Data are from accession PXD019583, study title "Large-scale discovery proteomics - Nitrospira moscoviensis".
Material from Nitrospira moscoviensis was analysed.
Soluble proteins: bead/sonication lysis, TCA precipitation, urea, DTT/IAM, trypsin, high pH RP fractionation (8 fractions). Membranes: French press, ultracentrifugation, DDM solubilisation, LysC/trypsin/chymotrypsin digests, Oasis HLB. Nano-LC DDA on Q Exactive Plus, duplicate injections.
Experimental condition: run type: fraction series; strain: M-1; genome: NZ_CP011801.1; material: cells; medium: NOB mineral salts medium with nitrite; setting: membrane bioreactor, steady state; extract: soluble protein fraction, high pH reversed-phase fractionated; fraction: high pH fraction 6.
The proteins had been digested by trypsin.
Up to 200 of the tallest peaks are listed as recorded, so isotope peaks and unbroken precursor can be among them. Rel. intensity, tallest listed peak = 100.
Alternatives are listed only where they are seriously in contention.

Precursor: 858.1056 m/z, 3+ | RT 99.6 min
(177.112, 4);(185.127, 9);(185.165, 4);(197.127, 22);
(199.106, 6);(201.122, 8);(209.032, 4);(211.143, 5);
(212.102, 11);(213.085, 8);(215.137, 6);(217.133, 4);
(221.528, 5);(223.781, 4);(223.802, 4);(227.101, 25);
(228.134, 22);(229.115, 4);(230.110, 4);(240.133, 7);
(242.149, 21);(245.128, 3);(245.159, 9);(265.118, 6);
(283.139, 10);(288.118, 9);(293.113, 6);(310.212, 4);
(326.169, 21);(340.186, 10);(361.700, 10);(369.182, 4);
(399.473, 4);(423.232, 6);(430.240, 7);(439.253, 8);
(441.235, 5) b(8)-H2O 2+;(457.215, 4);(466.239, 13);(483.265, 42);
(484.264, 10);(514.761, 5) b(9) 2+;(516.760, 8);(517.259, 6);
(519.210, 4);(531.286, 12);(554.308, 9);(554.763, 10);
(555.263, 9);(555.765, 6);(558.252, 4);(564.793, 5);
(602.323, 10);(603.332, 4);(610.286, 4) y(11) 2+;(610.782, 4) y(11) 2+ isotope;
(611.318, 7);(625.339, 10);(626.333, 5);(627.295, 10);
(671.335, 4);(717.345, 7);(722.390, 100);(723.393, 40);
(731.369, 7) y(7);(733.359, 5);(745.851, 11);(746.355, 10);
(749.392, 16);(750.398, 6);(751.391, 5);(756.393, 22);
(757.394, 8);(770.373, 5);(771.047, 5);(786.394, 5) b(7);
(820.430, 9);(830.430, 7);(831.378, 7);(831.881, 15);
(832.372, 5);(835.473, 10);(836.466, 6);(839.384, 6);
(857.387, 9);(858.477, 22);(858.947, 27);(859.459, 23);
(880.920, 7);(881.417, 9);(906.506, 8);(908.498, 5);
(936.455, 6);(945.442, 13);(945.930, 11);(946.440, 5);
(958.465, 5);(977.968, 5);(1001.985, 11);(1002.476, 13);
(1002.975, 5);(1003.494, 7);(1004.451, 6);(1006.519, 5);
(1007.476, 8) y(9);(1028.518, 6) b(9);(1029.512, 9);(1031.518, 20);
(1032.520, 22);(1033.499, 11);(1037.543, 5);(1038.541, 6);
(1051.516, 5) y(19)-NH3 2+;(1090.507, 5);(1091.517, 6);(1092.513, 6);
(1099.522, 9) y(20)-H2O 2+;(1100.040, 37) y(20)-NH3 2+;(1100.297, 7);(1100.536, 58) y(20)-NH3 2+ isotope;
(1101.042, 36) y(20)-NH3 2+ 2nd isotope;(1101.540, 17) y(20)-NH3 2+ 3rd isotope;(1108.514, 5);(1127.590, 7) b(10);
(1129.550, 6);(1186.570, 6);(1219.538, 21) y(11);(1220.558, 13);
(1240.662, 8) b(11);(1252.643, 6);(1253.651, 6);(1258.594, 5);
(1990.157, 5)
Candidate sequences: {"RLSPAC(cam)TIEVLIPDFEGDEAALR": 0.90}
Calculated monoisotopic mass: 2571.3003 Da; Explained intensity: 17%; Bonds covered: 7 of 22; Protein: Lipoyl synthase (lipA, A0A0K2GC06); Measured neutral mass: 2571.295 Da